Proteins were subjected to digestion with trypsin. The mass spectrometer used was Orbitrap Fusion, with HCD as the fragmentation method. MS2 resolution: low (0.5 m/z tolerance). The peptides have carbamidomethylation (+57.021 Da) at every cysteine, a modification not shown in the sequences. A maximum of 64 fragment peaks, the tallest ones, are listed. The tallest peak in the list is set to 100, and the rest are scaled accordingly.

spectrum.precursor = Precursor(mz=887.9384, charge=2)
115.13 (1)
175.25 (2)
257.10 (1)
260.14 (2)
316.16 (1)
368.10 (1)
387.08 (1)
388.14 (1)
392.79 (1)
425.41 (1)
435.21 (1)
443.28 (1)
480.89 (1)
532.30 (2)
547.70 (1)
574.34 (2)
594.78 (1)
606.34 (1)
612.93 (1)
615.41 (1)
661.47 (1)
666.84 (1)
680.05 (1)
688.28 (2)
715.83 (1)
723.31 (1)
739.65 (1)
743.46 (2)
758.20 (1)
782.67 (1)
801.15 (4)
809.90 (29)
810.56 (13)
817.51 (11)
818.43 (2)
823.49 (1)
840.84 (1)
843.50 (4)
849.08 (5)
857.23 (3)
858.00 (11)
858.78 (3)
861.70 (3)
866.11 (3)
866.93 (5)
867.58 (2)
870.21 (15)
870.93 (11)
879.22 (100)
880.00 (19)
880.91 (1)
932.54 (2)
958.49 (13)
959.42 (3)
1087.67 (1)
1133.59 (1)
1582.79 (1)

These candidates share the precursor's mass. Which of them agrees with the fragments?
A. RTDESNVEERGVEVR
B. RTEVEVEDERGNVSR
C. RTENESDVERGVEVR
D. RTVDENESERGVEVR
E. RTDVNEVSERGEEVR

Select B (RTEVEVEDERGNVSR). b and y ion matches: 4 for A, 12 for B, 5 for C, 4 for D and 6 for E.

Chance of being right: 0.99
Assigned peaks: 817.51 is y7, 932.54 is y8, 809.90 is y14²⁺, 843.50 is b7, 958.49 is b8, 879.22 is p-H2O²⁺, 818.43 is y7 13C, 959.42 is b8 13C